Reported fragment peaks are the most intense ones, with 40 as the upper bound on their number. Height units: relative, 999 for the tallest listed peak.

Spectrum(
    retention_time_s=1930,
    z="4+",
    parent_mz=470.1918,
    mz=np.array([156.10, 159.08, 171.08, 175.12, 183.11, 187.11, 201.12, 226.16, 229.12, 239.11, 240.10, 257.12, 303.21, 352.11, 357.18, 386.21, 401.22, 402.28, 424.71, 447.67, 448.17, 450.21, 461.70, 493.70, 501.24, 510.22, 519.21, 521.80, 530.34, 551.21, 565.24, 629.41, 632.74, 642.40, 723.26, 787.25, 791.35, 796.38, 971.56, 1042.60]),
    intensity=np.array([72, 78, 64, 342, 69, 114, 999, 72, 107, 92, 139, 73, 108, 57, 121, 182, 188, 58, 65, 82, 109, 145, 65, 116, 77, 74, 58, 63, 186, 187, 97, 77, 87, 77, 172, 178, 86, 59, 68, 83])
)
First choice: DIQQEYDAKC(+119.00)DQM(+15.99)R, highly likely, 90%
Modifications: cysteinylation on C10 and oxidation on M13; Mass error: -0.5 ppm; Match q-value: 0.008; Order not shown by the fragments: D1-I2, Q4-E5, A8-K9, Q12-M13
Peaks accounted for:
| m/z | ion |
|---|---|
| 175.12 | y1 |
| 201.12 | a2 |
| 229.12 | b2 |
| 257.12 | int. QQ |
| 357.18 | b3 |
| 386.21 | y3-CH4SO |
| 450.21 | y3 |
| 461.70 | y7-CH4SO++ |
| 493.70 | y7++ |
| 501.24 | y4-CH4SO |
| 519.21 | y8-CH4SO++ |
| 551.21 | y8++ |
| 565.24 | y4 |
| 632.74 | y9++ |
| 723.26 | y5-CH4SO |
| 787.25 | y5 |

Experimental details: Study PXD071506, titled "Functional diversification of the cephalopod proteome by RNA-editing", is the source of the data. The study's record names Homo sapiens and Doryteuthis pealeii. Digestion of the proteins employed trypsin. The spectra come from Orbitrap Exploris 480, and fragmentation was by HCD.